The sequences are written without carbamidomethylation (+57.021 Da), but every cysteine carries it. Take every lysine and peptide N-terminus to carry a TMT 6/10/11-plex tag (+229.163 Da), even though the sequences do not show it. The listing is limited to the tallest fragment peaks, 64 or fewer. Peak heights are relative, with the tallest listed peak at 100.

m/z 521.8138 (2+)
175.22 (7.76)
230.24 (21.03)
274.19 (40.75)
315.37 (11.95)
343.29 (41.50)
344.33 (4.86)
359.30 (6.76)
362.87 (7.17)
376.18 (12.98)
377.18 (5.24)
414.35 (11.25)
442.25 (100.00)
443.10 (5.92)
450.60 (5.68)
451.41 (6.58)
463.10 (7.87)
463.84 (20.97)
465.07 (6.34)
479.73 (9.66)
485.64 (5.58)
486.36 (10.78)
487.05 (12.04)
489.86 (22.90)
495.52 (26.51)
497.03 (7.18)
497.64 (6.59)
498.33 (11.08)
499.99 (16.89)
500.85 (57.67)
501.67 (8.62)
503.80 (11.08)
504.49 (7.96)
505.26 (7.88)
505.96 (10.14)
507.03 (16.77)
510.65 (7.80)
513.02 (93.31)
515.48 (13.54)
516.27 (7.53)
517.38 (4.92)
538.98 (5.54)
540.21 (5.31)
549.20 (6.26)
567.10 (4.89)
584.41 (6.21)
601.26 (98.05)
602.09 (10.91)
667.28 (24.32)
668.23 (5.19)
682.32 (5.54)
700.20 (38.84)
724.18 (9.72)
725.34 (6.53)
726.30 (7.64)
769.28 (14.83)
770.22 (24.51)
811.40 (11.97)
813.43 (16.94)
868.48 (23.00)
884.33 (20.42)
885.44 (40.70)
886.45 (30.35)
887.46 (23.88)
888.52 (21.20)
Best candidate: LVPQGSGR
Probability correct: 99%
Mods: only the fixed ones
Molecular formula: C42[13C]4H80N13[15N]O13
Theoretical neutral mass: 1041.6134 Da
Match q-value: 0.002
Source protein: Glutamyl-tRNA(Gln) amidotransferase subunit C, mitochondrial (Gatc, Q8CBY0)
Position in protein: 42-49
Neutral mass: 1041.613 Da
Order not fixed by the main ion series: P3-Q4, G5-S6
Annotation:
175.22 y1
376.18 y4
601.26 y6
700.20 y7
343.29 b1
442.25 b2
667.28 b4
811.40 b6
868.48 b7
682.32 y7-18
315.37 a1
414.35 a2
513.02 p-18^2
443.10 b2 13C
602.09 y6 13C
668.23 b4 13C

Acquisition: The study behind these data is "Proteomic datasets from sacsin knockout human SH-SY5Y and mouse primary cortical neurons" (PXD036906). In terms of species, the sample is from Mus musculus. The peptides come from proteins digested with trypsin. Fragmented using CID. Fragment masses are of low resolution, good to about 0.5 m/z.